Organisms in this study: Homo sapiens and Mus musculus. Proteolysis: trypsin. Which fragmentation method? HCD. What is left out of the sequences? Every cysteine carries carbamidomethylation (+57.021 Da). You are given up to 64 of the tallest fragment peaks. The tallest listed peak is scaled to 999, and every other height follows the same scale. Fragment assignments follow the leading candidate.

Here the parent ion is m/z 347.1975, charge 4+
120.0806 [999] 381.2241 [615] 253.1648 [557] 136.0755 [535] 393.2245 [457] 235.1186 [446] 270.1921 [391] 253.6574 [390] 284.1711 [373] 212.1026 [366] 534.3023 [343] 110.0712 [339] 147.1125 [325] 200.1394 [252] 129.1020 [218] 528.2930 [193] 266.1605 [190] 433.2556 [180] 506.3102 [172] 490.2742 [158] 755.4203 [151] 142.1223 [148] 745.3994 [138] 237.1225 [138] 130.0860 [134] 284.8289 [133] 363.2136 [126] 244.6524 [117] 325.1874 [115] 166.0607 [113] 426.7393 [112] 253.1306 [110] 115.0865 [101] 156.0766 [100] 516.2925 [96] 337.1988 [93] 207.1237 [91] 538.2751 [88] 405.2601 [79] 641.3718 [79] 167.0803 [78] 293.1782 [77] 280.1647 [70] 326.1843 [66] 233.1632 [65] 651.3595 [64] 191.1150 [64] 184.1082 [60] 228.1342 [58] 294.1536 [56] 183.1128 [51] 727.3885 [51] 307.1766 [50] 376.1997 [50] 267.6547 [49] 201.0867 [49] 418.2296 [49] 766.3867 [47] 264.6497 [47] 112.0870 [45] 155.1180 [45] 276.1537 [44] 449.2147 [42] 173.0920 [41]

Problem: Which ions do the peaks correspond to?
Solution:
147.1125 y1 +K
284.1711 y2 +H
381.2241 y3 +P
191.1150 y3 2+
528.2930 y4 +F
264.6497 y4 2+
641.3718 y5 +I
755.4203 y6 +N
426.7393 y7 2+ +P
284.8289 y7 3+
270.1921 b2 +LR
433.2556 b3 +Y
534.3023 b4 +T
267.6547 b4 2+
745.3994 b6 +PN
129.1020 y1-H2O
130.0860 y1-NH3
266.1605 y2-H2O
363.2136 y3-H2O
418.2296 y7-NH3 2+
253.1648 b2-NH3
516.2925 b4-H2O
307.1766 b5-H2O 2+
727.3885 b6-H2O
405.2601 a3
506.3102 a4
184.1082 PN-CO internal
200.1394 NI-CO internal
207.1237 PH-CO internal
212.1026 PN internal
228.1342 NI internal
235.1186 PH internal
325.1874 PNI internal
110.0712 immonium H
112.0870 immonium R-NH3
120.0806 immonium F
136.0755 immonium Y

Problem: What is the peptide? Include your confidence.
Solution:
1. LRYTPNIFPHK: very strong

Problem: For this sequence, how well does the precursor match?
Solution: The calculated value is m/z 347.1977, and the resulting error is -0.5 ppm.

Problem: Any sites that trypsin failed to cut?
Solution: No cut occurred after R2, so the count is 1.